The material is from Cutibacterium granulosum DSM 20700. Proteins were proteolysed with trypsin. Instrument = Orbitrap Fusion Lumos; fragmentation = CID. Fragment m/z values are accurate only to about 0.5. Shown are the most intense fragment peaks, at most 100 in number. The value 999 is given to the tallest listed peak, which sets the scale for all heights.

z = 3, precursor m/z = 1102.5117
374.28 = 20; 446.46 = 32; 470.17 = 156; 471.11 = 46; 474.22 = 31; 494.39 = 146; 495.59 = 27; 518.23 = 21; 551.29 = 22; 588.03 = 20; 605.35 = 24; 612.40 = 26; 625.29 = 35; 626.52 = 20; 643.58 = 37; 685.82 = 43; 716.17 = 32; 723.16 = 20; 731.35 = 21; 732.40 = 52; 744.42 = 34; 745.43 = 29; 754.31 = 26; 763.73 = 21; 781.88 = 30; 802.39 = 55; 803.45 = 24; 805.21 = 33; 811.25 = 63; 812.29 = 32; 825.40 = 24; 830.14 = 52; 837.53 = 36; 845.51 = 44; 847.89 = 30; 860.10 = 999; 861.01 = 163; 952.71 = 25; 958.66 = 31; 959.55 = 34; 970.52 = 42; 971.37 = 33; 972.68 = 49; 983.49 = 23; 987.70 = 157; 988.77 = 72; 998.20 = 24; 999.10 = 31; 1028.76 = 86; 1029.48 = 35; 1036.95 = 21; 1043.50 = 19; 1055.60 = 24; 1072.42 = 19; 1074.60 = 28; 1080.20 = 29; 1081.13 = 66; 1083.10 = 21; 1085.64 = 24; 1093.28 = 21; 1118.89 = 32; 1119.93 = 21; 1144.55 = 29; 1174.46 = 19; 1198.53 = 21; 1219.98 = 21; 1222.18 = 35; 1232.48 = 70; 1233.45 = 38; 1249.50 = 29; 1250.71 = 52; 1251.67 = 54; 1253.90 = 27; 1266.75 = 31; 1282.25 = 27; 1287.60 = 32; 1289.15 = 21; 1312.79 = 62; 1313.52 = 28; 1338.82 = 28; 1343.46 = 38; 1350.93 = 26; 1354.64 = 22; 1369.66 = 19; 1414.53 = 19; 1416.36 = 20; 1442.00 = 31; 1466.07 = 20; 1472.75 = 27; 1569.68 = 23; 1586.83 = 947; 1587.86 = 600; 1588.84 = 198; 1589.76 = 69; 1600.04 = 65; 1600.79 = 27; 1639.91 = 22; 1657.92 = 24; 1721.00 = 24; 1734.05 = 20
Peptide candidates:
1. SRRPVYLDMMPPC[Carbamidomethyl]N[Deamidated]GGC[Carbamidomethyl]PAGENIQEWLR via the M+1 peak	good
PTMs: carbamidomethylation on C13, deamidation on N14 and carbamidomethylation on C17
Calculated mass: 3303.5046 Da
Bond coverage: 8 of 27
Precursor neutral mass: 3304.513 Da (M+1 peak)
Matched peaks: 494.39 b8²⁺, 860.10 b14²⁺, 958.66 y7, 987.70 b8, 988.77 b8 13C, 1028.76 y18²⁺, 1081.13 b19²⁺, 1144.55 y9, 1312.79 y11, 1416.36 b25²⁺, 1472.75 y12, 1586.83 y14, 1587.86 y14 13C